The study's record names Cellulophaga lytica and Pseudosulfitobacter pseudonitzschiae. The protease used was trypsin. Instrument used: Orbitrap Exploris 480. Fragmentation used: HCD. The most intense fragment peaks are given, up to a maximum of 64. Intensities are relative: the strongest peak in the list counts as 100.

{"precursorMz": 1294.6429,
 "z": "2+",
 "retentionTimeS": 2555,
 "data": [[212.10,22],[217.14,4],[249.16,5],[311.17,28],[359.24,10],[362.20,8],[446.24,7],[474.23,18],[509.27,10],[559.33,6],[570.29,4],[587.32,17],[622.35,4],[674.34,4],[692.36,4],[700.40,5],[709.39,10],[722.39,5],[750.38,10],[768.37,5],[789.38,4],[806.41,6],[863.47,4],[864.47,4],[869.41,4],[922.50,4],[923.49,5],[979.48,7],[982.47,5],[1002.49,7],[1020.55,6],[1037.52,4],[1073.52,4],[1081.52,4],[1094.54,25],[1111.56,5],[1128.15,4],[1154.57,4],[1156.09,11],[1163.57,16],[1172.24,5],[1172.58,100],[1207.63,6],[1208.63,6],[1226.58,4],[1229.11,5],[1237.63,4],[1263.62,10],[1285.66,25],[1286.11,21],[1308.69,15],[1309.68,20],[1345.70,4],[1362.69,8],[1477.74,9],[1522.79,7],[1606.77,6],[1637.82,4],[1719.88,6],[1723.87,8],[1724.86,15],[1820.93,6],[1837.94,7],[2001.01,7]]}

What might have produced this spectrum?
  MIPTTSHTLEDVNETLNAFDAIR 0.99

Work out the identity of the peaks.
359.24  y3
806.41  y7
1020.55  y9
1263.62  y11
1362.69  y12
1477.74  y13
1606.77  y14
1719.88  y15
1820.93  y16
979.48  y17 2+
1073.52  y19 2+
1172.58  y21 2+
1229.11  y22 2+
768.37  b7
869.41  b8
1111.56  b10
1226.58  b11
789.38  y7-NH3
1345.70  y12-NH3
1163.57  y21-H2O 2+
217.14  a2
1286.11  precursor-NH3 2+

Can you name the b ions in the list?
b7, b8, b10 and b11.

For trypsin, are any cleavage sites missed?
Zero missed sites.

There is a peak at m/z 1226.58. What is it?
m/z 1226.58 is due to b11, that is, the first 11 residues (MIPTTSHTLED), charge 1+.